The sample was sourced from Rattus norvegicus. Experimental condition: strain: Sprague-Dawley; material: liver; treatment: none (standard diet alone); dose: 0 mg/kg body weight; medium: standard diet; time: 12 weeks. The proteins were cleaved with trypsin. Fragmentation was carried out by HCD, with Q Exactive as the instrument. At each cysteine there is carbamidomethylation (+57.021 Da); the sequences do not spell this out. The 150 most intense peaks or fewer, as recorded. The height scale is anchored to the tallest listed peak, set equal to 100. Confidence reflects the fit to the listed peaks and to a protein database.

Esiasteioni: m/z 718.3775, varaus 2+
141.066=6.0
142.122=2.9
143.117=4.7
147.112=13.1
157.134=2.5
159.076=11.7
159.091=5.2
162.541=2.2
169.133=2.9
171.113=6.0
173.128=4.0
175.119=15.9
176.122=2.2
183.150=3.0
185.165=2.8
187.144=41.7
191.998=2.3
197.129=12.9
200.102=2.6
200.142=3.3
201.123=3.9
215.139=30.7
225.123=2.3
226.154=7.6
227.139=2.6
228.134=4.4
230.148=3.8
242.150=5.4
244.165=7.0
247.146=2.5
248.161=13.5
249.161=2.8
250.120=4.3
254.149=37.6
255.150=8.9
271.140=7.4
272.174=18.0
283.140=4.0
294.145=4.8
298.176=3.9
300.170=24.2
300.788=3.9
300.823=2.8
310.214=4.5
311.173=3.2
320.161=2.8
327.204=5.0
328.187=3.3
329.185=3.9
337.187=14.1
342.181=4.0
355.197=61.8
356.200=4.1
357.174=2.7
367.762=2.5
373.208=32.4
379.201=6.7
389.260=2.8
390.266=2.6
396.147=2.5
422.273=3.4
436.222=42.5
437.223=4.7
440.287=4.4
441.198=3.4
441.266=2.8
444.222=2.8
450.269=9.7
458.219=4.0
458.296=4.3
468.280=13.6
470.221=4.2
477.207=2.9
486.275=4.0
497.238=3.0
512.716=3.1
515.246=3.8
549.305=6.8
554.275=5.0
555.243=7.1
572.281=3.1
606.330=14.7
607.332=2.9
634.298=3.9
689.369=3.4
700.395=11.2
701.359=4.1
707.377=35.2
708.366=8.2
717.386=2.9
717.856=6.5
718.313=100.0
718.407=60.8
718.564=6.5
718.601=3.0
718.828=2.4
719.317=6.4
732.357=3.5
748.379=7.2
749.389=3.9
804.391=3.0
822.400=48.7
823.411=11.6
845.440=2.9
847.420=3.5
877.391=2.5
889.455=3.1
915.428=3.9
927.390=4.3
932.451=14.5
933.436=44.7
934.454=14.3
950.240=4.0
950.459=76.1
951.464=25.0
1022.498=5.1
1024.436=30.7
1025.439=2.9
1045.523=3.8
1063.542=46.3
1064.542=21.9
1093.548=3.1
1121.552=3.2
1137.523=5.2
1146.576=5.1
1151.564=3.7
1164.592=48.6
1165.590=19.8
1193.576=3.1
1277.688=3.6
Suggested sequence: GTITIQDTGIGMTK
Reliability: very strong
Chemical formula: C60H106N16O22S | Calculated mass: 1434.7388 Da | Precursor error: +1.1 ppm | Explained intensity: 57% | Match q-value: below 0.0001 | Precursor neutral mass: 1434.740 Da | Stretches of unproven order: G1-T2
Assignments:
| m/z | ion |
|---|---|
| 141.066 | b2-H2O |
| 143.117 | int(GI-CO) |
| 147.112 | y1 |
| 159.076 | b2 |
| 171.113 | int(GI) |
| 187.144 | int(TI-CO) |
| 197.129 | int(TI-H2O) |
| 215.139 | int(TI) |
| 228.134 | int(GIG) |
| 230.148 | y2-H2O |
| 242.150 | int(IQ) |
| 244.165 | a3 |
| 248.161 | y2 |
| 254.149 | b3-H2O |
| 255.150 | b3-H2O M+1 |
| 355.197 | b4-H2O |
| 356.200 | b4-H2O M+1 |
| 357.174 | int(IQD) |
| 373.208 | b4 |
| 379.201 | y3 |
| 436.222 | y4 |
| 437.223 | y4 M+1 |
| 468.280 | b5-H2O |
| 549.305 | y5 |
| 606.330 | y6 |
| 607.332 | y6 M+1 |
| 689.369 | y7-H2O |
| 707.377 | y7 |
| 804.391 | y8-H2O |
| 822.400 | y8 |
| 932.451 | y9-H2O |
| 933.436 | y9-NH3 |
| 950.459 | y9 |
| 951.464 | y9 M+1 |
| 1045.523 | y10-H2O |
| 1063.542 | y10 |
| 1064.542 | y10 M+1 |
| 1146.576 | y11-H2O |
| 1164.592 | y11 |
| 1165.590 | y11 M+1 |
| 1277.688 | y12 |